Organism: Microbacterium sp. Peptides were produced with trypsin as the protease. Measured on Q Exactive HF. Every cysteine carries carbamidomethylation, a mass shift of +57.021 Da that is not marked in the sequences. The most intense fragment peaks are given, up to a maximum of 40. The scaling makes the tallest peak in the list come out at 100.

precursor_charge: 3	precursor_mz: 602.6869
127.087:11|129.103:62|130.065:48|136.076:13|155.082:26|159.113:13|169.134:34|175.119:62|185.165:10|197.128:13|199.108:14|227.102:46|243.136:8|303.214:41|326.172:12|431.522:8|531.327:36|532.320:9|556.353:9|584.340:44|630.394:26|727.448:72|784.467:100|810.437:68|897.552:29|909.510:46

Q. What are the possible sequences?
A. KAGDVIPEVLGPVVEKR (confidence 99%)

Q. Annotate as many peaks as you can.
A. 127.087 is int. GP-CO, 155.082 is int. GP, 169.134 is int. PV-CO, 175.119 is y1, 197.128 is int. PV, 199.108 is int. PE-CO, 227.102 is int. PE, 303.214 is y2, 326.172 is int. PEV, 531.327 is y4, 584.340 is b6, 630.394 is y5, 727.448 is y6, 784.467 is y7, 810.437 is b8, 897.552 is y8, 909.510 is b9